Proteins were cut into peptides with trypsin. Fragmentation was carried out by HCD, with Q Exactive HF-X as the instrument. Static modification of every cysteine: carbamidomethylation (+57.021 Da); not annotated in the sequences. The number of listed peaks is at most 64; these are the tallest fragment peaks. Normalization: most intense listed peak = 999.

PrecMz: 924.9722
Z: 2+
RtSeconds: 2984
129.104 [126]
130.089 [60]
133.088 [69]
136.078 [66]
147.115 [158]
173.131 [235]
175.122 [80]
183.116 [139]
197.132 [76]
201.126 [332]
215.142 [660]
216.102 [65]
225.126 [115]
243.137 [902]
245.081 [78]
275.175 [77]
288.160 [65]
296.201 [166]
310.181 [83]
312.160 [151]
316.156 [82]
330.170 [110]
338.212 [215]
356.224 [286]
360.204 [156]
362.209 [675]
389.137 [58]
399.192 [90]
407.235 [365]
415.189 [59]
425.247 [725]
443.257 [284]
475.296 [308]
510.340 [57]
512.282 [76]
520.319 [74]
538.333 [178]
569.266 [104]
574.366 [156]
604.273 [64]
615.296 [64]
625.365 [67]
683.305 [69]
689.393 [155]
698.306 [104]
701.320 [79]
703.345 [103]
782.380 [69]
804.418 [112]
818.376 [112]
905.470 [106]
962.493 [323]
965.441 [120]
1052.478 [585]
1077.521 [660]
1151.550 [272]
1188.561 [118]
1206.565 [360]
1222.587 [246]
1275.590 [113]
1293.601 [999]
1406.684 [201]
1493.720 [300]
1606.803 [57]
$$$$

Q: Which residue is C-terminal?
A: Residue: lysine (K).

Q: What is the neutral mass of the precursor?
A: It is 1847.930 Da, since (m/z − 1.00728) × 2 gives that value.

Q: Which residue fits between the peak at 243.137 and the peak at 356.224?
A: Subtraction gives 113.087, which matches the residue mass of leucine or isoleucine (L/I) (113.084).

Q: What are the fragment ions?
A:
- y1 +K, 147.115
- y2 +Q, 275.175
- y3 +S, 362.209
- y4 +I, 475.296
- y5 +V, 574.366
- y6 +D, 689.393
- y7 +D, 804.418
- y8 +T, 905.470
- y9 +G, 962.493
- y10 +N(+0.98), 1077.521
- y11 +E, 1206.565
- y12 +S, 1293.601
- y13 +L, 1406.684
- y14 +S, 1493.720
- y15 +L, 1606.803
- b2 +EI, 243.137
- b3 +L, 356.224
- b4 +S, 443.257
- y1-H2O, 129.104
- y1-NH3, 130.089
- y11-H2O, 1188.561
- y12-H2O, 1275.590
- b2-H2O, 225.126
- b3-H2O, 338.212
- b4-H2O, 425.247
- b5-H2O, 538.333
- b6-H2O, 625.365
- a2, 215.142
- int(LS-CO), 173.131
- int(LS-H2O), 183.116
- int(LS), 201.126
- int(SQ), 216.102
- int(EN(+0.98)), 245.081
- int(SLS), 288.160
- int(LSE-H2O), 312.160
- int(LSE), 330.170
- int(SEN(+0.98)G), 389.137

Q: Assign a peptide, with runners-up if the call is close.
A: EILSLSEN(+0.98)GTDDVISQK, 0.99

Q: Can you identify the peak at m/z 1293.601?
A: It is y12 at m/z 1293.601: the last 12 residues (SENGTDDVISQK), charge 1+.

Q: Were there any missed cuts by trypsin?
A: Count: 0.

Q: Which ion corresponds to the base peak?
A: The peak at m/z 1293.601 is assigned to y12, which represents the last 12 residues (SENGTDDVISQK), charge 1+.

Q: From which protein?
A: Regulatory protein Spx (Redox-active center Transcription regulation) (spxA, A0A1D2KDF5, Brochothrix thermosphacta), residues 44 to 60.